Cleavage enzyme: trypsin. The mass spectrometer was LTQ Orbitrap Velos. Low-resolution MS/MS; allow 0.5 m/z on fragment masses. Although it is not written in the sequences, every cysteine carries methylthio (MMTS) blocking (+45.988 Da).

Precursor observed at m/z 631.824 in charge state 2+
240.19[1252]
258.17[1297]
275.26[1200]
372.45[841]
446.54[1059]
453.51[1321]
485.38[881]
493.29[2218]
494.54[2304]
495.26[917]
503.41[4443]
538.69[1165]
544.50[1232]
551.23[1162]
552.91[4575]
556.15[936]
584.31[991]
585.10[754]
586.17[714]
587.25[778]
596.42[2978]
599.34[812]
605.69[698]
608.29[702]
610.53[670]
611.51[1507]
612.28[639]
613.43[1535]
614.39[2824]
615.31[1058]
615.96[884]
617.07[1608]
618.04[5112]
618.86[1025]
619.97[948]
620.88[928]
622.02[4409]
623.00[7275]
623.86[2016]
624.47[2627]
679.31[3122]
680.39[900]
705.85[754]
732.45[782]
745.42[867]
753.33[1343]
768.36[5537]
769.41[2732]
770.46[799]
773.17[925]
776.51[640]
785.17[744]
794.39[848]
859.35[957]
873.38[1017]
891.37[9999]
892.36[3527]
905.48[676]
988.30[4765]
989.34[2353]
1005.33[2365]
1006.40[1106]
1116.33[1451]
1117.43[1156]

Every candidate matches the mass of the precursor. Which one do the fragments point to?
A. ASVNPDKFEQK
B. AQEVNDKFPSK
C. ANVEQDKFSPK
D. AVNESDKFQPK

A (ASVNPDKFEQK). Looking at matched b and y ions, we get 17 for A, 3 for B, 3 for C and 6 for D.

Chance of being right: 0.99
Matched peaks: 258.17 is b3, 275.26 is y2, 503.41 is y8²⁺, 551.23 is y4, 552.91 is y9²⁺, 584.31 is b6, 587.25 is y10-H2O²⁺, 596.42 is y10²⁺, 623.00 is precursor-H2O²⁺, 679.31 is y5, 680.39 is y5 isotope, 794.39 is y6, 859.35 is b8, 873.38 is y7-H2O, 891.37 is y7, 892.36 is y7 isotope, 988.30 is b9, 989.34 is b9 isotope, 1005.33 is y8, 1006.40 is y8 isotope, 1116.33 is b10, 1117.43 is b10 isotope